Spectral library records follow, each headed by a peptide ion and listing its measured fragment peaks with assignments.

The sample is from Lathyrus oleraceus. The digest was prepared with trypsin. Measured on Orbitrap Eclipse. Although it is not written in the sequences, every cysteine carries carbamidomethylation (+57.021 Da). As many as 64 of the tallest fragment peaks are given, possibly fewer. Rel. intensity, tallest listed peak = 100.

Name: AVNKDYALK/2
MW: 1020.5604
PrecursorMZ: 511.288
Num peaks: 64
84.044 11
84.080 57 K-NH3 immonium
86.096 37 L/I immonium
87.055 6 N immonium
110.071 15
120.081 6
129.102 80 y1-H2O
130.086 44 y1-NH3
136.075 13 Y immonium
143.118 100 a2
147.113 59 y1
148.891 7
166.061 7
171.112 25 b2
175.119 19
185.165 43
201.123 8
209.093 5
213.160 14
226.118 18
243.145 11 internal NK
244.166 5
251.150 15
260.197 19 y2
331.233 7 y3
350.134 11 internal DYA
358.171 8 internal NKD
374.206 9
417.722 8 y7-NH3++
422.732 11
426.236 45 y7++
431.305 6
454.732 17
463.221 7 internal DYAL
469.273 7
475.769 25 y8++
481.254 8
486.238 17
493.767 7
494.298 24 y4
502.225 7
502.270 7
506.228 7
509.269 7
521.236 7 internal NKDY
528.277 14 b5
565.337 6
591.308 9 y5-H2O
592.277 20
601.293 9
609.325 31 y5
673.292 20
677.357 5
691.341 12 b6
705.364 17
709.347 7
737.419 25 y6
755.342 6
762.376 18 b7
771.397 10
773.351 11
834.433 12 y7-NH3
851.462 82 y7
875.459 6 b8
Est. probability: 99%